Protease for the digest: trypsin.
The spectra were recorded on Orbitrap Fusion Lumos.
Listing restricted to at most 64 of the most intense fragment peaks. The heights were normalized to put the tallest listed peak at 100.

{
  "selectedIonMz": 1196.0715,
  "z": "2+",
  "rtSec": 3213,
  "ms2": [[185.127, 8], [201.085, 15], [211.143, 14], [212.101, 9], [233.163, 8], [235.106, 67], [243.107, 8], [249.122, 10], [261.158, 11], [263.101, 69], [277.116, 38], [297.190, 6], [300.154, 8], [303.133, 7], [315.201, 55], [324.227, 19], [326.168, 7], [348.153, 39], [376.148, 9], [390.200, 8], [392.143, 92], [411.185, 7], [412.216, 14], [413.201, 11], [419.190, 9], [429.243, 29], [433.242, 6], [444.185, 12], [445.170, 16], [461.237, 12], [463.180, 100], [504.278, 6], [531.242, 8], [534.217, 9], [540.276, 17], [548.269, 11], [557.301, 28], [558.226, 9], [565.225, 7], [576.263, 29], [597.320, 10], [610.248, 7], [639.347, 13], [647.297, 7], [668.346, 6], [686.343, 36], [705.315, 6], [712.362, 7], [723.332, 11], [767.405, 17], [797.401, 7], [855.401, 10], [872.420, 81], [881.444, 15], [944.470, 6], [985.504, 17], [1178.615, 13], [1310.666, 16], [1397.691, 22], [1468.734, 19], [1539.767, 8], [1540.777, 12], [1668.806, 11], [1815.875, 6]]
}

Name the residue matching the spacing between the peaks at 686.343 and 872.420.
For a gap of 186.077, the match is tryptophan (W), with residue mass 186.079.

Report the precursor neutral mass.
2390.128 Da, i.e. (m/z − 1.00728) × 2.

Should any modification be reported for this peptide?
No, there is none to report.

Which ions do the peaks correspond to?
185.127 (int(AL)); 201.085 (int(EA)); 211.143 (int(PL)); 212.101 (int(NP)); 233.163 (int(LF-CO)); 235.106 (a2); 243.107 (int(QN)); 249.122 (int(FE-CO)); 261.158 (int(LF)); 263.101 (b2); 277.116 (int(FE)); 297.190 (y3-H2O); 315.201 (y3); 324.227 (int(PLI)); 326.168 (int(DPL)); 348.153 (int(FEA)); 390.200 (int(LFE)); 392.143 (b3); 412.216 (y4-NH3); 413.201 (int(SDPL)); 419.190 (int(FEAA)); 429.243 (y4); 444.185 (int(WEQ)); 445.170 (b4-H2O); 461.237 (int(FEAL)); 463.180 (b4); 540.276 (y5-NH3); 548.269 (a5); 557.301 (y5); 558.226 (int(WEQN)); 576.263 (b5); 639.347 (int(PLIWE)); 686.343 (y6); 705.315 (b6-H2O); 723.332 (b6); 767.405 (int(PLIWEQ)); 855.401 (y7-NH3); 872.420 (y7); 985.504 (y8); 1178.615 (y10-NH3); 1310.666 (y11); 1397.691 (y12); 1468.734 (y13); 1539.767 (y14); 1540.777 (y14 13C); 1668.806 (y15); 1815.875 (y16)

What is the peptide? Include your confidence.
{"DFEALFEAASDPLIWEQNPAK": "99%"}

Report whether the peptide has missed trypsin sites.
Missed cleavages: none.